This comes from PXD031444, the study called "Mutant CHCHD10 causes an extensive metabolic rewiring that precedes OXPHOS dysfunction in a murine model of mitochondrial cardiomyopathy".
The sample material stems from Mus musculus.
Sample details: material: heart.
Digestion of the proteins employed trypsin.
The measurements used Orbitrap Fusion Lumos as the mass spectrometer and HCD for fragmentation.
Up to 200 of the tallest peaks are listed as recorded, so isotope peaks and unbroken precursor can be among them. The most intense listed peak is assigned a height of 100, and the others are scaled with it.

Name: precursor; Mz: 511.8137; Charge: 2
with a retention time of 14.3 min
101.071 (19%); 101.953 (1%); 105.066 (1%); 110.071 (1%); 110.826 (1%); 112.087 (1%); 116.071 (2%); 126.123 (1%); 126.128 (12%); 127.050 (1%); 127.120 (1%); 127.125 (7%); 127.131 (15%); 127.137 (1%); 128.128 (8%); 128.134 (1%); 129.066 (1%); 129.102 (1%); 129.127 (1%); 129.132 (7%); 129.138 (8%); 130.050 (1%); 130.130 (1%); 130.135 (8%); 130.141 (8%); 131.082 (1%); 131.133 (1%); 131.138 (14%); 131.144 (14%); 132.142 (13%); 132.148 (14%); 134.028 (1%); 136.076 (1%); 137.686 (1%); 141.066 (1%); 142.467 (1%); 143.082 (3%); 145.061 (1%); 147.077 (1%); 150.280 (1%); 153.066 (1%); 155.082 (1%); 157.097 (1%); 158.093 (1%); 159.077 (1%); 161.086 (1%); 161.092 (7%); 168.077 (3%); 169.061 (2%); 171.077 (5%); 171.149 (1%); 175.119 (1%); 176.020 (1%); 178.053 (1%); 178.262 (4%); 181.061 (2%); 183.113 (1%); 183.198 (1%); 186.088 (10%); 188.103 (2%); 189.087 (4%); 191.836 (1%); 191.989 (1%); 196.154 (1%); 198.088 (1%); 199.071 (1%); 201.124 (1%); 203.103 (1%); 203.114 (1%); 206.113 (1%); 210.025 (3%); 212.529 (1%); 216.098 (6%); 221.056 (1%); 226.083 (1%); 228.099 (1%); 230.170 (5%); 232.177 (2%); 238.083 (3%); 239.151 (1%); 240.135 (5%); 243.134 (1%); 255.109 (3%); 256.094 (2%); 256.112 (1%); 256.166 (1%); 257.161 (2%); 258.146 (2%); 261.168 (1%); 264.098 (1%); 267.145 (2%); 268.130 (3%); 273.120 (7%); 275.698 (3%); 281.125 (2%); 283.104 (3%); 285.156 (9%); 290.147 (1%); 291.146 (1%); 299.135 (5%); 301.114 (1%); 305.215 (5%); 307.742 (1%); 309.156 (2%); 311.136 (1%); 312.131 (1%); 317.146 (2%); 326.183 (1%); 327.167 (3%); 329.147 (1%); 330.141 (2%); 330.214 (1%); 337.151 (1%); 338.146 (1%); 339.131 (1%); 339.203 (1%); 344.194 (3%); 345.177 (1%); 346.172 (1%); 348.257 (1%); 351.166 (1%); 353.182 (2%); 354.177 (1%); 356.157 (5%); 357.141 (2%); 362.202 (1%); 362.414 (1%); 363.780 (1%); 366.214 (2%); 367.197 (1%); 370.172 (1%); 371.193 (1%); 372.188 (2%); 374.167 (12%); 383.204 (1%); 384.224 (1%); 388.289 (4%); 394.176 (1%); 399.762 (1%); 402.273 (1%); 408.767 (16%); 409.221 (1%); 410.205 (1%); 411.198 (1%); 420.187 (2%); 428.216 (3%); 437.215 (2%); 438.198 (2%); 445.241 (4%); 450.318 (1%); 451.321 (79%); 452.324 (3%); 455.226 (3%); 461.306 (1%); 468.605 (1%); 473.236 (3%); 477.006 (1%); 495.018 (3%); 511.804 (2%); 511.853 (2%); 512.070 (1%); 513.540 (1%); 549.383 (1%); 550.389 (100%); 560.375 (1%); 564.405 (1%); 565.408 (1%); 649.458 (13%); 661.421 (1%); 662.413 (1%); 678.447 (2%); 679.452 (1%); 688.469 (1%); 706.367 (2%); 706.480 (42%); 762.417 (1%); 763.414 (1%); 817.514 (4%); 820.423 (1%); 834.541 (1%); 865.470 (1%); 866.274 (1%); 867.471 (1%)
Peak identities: 101.071 imm(Q), 126.123 tag reporter, 126.128 tag reporter, 127.120 tag reporter, 127.125 tag reporter, 127.131 tag reporter, 127.137 tag reporter, 128.128 tag reporter, 128.134 tag reporter, 129.102 internal GV-CO, 129.127 tag reporter, 129.132 tag reporter, 129.138 tag reporter, 130.130 tag reporter, 130.135 tag reporter, 130.141 tag reporter, 131.133 tag reporter, 131.138 tag reporter, 131.144 tag reporter, 132.142 tag reporter, 132.148 tag reporter, 157.097 internal GV, 158.093 internal QG-CO, 161.092 a2, 171.077 b2-H2O, 186.088 internal QG, 188.103 internal SQ-CO, 189.087 b2, 198.088 internal SQ-H2O, 216.098 internal SQ, 255.109 internal SQG-H2O, 256.112 internal SQG-H2O 13C, 256.166 internal GVV, 273.120 internal SQG, 285.156 internal QGV, 299.135 b3-H2O, 305.215 intact tag, 317.146 b3, 346.172 a4, 356.157 b4-H2O, 357.141 b4-NH3, 372.188 internal SQGV, 374.167 b4, 384.224 internal QGVV, 445.241 a5, 451.321 y1, 452.324 y1 13C, 455.226 b5-H2O, 473.236 b5, 550.389 y2, 649.458 y3, 688.469 y4-H2O, 706.480 y4, 817.514 y5-NH3, 834.541 y5
Peptide matches:
* TSQGVVK(+304.21)	95%
Modified residues: a TMTpro tag on K7 | Formula: C38[13C]7H80N10[15N]2O14 | Theoretical neutral mass: 1021.6092 Da | From protein: Titin (Ttn, A2ASS6) | Residues: 34902-34908 | Species: Mus musculus | Residues whose order the peaks leave open: T1-S2